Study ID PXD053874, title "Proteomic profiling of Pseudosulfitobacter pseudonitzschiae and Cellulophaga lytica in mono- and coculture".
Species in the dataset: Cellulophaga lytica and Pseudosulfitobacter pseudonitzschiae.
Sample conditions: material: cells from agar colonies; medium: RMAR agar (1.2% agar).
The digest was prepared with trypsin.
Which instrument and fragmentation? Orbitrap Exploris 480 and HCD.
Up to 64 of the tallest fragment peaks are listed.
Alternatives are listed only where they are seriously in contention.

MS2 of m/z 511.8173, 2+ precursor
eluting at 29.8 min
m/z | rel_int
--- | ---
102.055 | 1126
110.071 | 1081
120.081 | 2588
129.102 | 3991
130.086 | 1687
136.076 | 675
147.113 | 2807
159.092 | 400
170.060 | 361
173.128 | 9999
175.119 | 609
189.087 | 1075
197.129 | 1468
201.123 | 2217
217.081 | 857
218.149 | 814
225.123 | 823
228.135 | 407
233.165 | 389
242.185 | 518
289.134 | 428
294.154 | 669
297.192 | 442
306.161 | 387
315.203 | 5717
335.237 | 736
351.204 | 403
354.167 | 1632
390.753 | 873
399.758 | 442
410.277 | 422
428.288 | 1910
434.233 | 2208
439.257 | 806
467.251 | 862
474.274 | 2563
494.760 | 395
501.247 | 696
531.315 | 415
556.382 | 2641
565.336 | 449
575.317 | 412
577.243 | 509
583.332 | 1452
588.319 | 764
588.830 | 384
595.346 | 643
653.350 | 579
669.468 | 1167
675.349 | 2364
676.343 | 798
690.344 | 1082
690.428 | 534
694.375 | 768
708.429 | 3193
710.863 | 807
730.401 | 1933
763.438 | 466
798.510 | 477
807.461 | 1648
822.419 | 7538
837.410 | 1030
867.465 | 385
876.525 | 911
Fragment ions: y3 at 315.203, y1-18 at 129.102, b6 at 708.429, y1 at 147.113, y5 at 556.382, y2-17 at 201.123, y4 at 428.288, y1-17 at 130.086, b3 at 354.167, a2 at 197.129, y6 at 669.468, immonium E at 102.055, b8 at 876.525, y7-18^2 at 390.753, b4 at 467.251, b2 at 225.123, y2 at 218.149, a4 at 439.257, y6^2 at 335.237, b5 at 595.346, y7 at 798.510, y7^2 at 399.758, y3-18 at 297.192, y4-18 at 410.277
Possible sequences: {"[-17.0265]-QLEIKIPAK": "99%"}
Mods: cyclisation to pyroglutamate on the N-terminus
Formula: C48H83N11O13
Calculated mass: 1021.6172 Da
Precursor mass error: +2.8 ppm
Share of listed intensity explained: 43%
Cleavages seen: 7 of 8
Source protein: Large ribosomal subunit protein bL9 (rplI, F0RHN5)
Protein positions: 74-82
Further peaks fit a co-eluting peptide: SELETLGFK/2 at m/z 512.27, with b2 at 217.081, y3 at 351.204, y5 at 565.336, y6 at 694.375, y7 at 807.461